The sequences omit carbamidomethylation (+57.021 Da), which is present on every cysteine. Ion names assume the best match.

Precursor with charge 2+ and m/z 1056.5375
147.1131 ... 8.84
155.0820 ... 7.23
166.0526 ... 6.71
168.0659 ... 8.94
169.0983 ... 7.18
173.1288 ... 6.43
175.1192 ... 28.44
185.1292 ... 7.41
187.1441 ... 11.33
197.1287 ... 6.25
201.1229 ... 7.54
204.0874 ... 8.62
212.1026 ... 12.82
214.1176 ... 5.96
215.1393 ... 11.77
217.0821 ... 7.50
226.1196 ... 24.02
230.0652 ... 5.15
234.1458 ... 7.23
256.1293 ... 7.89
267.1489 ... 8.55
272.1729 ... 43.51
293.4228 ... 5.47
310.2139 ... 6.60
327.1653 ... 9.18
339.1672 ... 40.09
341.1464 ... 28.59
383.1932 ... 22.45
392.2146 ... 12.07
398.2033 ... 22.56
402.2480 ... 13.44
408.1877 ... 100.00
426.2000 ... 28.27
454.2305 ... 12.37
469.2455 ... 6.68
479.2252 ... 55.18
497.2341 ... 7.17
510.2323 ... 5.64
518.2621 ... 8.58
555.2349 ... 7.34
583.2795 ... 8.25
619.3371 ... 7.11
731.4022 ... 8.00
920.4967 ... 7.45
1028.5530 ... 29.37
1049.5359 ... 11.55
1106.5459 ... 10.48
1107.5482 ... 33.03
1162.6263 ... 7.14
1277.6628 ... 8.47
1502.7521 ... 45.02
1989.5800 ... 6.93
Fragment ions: {"147.11": "y1+", "234.15": "y2+", "392.21": "y4+", "619.34": "y7+", "920.50": "y10+", "1049.54": "y11+", "1162.63": "y12+", "1277.66": "y13+", "1502.75": "y15+", "339.17": "b3+", "426.20": "b4+", "497.23": "b5+", "408.19": "b4-H2O+", "479.23": "b5-H2O+", "197.13": "a2+", "398.20": "a4+", "173.13": "SL-CO internal", "185.13": "AL internal", "187.14": "LT-CO internal", "201.12": "SL internal", "215.14": "LT internal", "217.08": "ES internal", "226.12": "PQ internal", "341.15": "PQD internal", "454.23": "LPQD internal"}
Best hit: (-17.03)-QLNSALPQDIESLTGGLTGSK
Posterior probability: 0.99
PTMs: cyclisation to pyroglutamate on the N-terminus; Molecular formula: C90H150N24O34; Calculated mass: 2111.0746 Da; Cleavages seen: 12 of 20; Source protein: SAM domain-containing protein (PPFIA2, A0ABI7XKA7); Observed mass: 2111.060 Da

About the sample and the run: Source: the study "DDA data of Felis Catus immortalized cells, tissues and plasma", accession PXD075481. Source species: Felis catus. The sample: material: brain tissue; health: healthy. The peptides come from proteins digested with trypsin. Fragmentation was carried out by HCD, with Q Exactive HF as the instrument.